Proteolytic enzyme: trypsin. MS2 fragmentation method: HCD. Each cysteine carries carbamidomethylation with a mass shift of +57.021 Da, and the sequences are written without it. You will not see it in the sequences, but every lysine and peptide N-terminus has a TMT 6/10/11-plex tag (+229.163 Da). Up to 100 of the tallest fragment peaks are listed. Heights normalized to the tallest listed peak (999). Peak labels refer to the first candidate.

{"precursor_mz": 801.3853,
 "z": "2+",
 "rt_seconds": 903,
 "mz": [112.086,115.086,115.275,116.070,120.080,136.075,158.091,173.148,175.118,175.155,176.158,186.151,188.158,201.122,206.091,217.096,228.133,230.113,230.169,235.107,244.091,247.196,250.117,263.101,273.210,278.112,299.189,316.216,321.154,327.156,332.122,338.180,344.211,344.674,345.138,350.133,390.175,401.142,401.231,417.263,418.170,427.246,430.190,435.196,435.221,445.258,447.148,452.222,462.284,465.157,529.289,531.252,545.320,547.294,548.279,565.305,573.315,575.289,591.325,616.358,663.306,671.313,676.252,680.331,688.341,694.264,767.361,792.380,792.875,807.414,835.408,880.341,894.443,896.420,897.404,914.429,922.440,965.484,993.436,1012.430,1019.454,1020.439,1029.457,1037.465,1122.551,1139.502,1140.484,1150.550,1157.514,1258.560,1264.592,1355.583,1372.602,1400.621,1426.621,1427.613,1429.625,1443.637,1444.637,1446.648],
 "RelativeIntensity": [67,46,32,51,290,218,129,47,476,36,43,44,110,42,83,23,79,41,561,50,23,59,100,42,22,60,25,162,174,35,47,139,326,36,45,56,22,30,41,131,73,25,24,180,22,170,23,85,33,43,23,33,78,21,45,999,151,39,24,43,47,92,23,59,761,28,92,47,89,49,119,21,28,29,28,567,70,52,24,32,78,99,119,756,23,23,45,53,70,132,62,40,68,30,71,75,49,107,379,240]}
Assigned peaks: 175.118 y1 | 338.180 y2 | 452.222 y3 | 565.305 y4 | 680.331 y5 | 767.361 y6 | 914.429 y7 | 1029.457 y8 | 1157.514 y9 | 1258.560 y10 | 344.211 b1 | 445.258 b2 | 573.315 b3 | 688.341 b4 | 835.408 b5 | 922.440 b6 | 1037.465 b7 | 1150.550 b8 | 1264.592 b9 | 158.091 y1-NH3 | 321.154 y2-NH3 | 435.196 y3-NH3 | 547.294 y4-H2O | 548.279 y4-NH3 | 663.306 y5-NH3 | 896.420 y7-H2O | 897.404 y7-NH3 | 1012.430 y8-NH3 | 1139.502 y9-H2O | 1140.484 y9-NH3 | 427.246 b2-H2O | 671.313 b4-NH3 | 1019.454 b7-H2O | 1020.439 b7-NH3 | 316.216 a1 | 417.263 a2 | 545.320 a3 | 807.414 a5 | 894.443 a6 | 1122.551 a8 | 792.380 p-H2O++ | 792.875 p-NH3++ | 217.096 internal FS-H2O | 228.133 internal IN | 230.113 internal TQ | 235.107 internal FS | 244.091 internal QD | 250.117 internal NY-CO | 263.101 internal DF | 278.112 internal NY | 332.122 internal DFS-H2O | 345.138 internal TQD | 350.133 internal DFS | 430.190 internal SDIN | 465.157 internal DFSD | 112.086 immonium R-NH3 | 120.080 immonium F | 136.075 immonium Y | 230.169 whole tag
ID: NTQDFSDINYR
Est. probability: 99%
Mods: only the fixed ones; Monoisotopic mass: 1600.7684 Da; Precursor mass error: -7.7 ppm; Explained intensity: 79%; Backbone bonds with an ion: 10 of 10; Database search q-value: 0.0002; Precursor neutral mass: 1600.756 Da